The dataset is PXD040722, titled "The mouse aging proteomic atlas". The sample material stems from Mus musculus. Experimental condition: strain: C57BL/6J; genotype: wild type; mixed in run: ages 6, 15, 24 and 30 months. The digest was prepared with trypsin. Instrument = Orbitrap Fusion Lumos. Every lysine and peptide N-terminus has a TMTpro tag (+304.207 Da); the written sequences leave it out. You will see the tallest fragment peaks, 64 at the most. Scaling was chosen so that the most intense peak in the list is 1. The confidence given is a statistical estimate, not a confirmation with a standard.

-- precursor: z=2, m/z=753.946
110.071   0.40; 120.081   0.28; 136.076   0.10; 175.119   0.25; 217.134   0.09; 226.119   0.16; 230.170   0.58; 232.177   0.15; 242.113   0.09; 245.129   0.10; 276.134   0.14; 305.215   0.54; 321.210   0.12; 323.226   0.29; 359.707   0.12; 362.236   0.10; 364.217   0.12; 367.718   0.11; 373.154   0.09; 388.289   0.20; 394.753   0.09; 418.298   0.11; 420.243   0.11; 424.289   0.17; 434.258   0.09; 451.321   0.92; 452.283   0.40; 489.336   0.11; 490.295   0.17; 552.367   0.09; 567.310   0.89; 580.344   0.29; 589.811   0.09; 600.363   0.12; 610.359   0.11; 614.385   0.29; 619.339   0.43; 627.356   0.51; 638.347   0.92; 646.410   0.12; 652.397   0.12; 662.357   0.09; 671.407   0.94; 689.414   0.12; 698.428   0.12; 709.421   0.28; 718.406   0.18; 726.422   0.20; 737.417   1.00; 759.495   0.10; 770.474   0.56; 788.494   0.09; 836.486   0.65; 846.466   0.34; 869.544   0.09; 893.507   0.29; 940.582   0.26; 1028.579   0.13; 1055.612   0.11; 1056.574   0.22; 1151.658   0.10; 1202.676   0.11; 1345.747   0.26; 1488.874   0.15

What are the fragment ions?
120.081 F immonium; 136.076 Y immonium; 305.215 cleaved tag; 424.289 a1; 451.321 y1; 452.283 b1; 567.310 b2; 610.359 a3; 614.385 y2; 638.347 b3; 671.407 y3; 709.421 a4; 737.417 b4; 770.474 y4; 836.486 b5; 869.544 y5; 893.507 b6; 940.582 y6; 1028.579 a7; 1055.612 y7; 1056.574 b7

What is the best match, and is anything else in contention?
#1 FDAVVGYK (confidence 0.99)

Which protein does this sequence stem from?
Estradiol 17-beta-dehydrogenase 11 (Hsd17b11, Q9EQ06), residues 289 to 296.